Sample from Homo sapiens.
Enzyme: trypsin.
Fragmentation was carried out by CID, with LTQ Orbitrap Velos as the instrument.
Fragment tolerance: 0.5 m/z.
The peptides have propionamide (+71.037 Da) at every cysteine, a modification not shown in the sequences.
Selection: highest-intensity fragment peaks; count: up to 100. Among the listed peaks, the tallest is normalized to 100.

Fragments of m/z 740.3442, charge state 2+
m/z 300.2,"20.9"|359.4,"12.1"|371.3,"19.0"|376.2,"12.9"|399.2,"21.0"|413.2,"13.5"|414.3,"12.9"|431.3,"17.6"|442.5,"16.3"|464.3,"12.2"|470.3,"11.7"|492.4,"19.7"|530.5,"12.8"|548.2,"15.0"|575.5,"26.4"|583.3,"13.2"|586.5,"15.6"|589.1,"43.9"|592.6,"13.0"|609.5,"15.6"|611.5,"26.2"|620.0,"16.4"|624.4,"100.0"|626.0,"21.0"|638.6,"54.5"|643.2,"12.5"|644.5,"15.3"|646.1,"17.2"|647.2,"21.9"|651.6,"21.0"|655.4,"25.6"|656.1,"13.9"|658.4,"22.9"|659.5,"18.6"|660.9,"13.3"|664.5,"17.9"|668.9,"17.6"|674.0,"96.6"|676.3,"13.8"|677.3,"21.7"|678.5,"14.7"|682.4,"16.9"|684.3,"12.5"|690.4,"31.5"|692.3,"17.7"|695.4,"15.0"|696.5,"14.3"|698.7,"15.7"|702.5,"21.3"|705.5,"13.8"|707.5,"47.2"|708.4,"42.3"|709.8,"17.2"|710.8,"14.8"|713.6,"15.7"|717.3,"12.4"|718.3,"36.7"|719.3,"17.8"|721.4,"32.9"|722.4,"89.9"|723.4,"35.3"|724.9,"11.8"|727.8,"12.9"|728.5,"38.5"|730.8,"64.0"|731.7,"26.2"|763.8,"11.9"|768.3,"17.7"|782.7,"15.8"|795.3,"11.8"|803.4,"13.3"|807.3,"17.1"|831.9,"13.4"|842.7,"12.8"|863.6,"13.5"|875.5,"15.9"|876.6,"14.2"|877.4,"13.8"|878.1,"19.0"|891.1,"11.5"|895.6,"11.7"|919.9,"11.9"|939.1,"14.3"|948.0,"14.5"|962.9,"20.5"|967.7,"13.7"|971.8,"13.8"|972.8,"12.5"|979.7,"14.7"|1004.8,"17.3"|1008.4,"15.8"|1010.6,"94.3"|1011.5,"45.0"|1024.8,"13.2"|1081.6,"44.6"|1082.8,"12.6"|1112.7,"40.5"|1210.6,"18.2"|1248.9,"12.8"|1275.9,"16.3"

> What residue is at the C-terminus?
Aspartate, D.

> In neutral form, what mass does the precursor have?
Applying (m/z − 1.00728) × 2 yields 1478.674 Da.

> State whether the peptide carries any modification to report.
No, none to report.

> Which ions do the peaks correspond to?
1010.6 y8; 1081.6 y9; 1210.6 y10; 399.2 b4; 470.3 b5; 1112.7 b10; 638.6 b11++; 674.0 b12++; 371.3 a4; 442.5 a5; 1011.5 y8 M+1

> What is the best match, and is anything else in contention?
VAVEAPMREEYAD - high

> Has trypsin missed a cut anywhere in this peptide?
The peptide has 1, after R8.

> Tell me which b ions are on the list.
b4, b5, b10, b11 and b12.

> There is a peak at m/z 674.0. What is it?
You are looking at b12++ at m/z 674.0, which corresponds to the first 12 residues (VAVEAPMREEYA), charge 2+.

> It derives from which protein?
Reticulon-4 (RTN4, Q9NQC3), residues 374 to 386.